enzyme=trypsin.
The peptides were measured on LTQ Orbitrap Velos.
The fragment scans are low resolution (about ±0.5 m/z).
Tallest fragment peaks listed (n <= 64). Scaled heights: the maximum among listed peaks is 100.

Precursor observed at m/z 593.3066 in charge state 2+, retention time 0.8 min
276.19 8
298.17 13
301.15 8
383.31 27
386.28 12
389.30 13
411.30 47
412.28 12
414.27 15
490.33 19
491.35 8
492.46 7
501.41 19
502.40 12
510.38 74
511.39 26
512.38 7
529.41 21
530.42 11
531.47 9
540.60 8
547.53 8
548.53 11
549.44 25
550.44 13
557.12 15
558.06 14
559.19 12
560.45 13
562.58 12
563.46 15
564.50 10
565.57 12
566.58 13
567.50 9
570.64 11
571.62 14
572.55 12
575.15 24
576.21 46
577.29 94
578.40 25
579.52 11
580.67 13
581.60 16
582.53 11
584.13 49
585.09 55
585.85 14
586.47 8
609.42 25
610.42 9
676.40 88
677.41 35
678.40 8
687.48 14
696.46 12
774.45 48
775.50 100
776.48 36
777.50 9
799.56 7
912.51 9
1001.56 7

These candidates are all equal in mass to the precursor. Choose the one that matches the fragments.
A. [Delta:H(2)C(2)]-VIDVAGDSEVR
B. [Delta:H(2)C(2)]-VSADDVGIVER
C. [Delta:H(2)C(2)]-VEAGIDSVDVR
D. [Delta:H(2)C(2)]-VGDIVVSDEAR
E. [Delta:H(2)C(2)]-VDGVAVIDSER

[Delta:H(2)C(2)]-VGDIVVSDEAR (D).

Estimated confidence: 0.85
What each peak is: 775.50 [y7] | 577.29 [y5] | 676.40 [y6] | 510.38 [b5] | 584.13 [prec-H2O^2] | 411.30 [b4] | 776.48 [y7 iso1] | 677.41 [y6 iso1] | 383.31 [a4] | 511.39 [b5 iso1] | 578.40 [y5 iso1] | 609.42 [b6] | 490.33 [y4] | 298.17 [b3] | 412.28 [b4 iso1] | 696.46 [b7] | 610.42 [b6 iso1] | 491.35 [y4 iso1]